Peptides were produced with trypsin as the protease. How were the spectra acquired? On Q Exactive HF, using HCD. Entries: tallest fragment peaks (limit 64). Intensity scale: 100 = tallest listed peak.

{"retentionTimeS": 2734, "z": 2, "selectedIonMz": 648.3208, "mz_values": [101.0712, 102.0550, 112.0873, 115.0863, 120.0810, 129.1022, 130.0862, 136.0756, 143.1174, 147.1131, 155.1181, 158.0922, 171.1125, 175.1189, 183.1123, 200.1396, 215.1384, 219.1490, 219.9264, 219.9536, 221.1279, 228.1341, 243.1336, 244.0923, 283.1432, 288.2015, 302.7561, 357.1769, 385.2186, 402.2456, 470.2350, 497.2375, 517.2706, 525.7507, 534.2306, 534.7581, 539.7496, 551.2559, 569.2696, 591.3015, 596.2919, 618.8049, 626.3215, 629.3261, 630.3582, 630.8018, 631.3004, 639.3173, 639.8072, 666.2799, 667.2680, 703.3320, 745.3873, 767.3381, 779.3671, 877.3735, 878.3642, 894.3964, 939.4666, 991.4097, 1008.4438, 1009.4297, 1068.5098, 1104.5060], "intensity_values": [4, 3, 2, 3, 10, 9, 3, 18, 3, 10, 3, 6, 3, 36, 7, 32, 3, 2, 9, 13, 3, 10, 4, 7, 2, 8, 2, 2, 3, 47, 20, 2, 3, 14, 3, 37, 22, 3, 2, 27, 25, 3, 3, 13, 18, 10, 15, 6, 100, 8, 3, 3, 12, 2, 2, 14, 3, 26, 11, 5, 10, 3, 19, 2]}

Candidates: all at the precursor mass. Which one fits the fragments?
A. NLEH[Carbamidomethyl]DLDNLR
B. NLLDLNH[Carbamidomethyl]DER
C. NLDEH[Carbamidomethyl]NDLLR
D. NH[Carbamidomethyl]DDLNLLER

A: NLEH[Carbamidomethyl]DLDNLR.

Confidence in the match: 0.90
Fragment assignments:
  102.06 E immonium
  112.09 R-NH3 immonium
  158.09 y(1)-NH3
  175.12 y(1)
  200.14 a(2)
  215.14 int(LE-CO)
  228.13 b(2)
  243.13 int(LE)
  288.20 y(2)
  357.18 b(3)
  385.22 y(3)-NH3
  402.25 y(3)
  470.24 y(7)^2
  517.27 y(4)
  525.75 y(8)-H2O^2
  534.23 b(4)-NH3
  534.76 y(8)^2
  551.26 b(4)
  591.30 y(9)^2
  630.36 y(5)
  639.32 parent-H2O^2
  639.81 parent-NH3^2
  666.28 b(5)
  745.39 y(6)
  779.37 b(6)
  877.37 b(7)-NH3
  894.40 b(7)
  939.47 y(7)
  991.41 b(8)-NH3
  1008.44 b(8)
  1068.51 y(8)
  1104.51 b(9)-NH3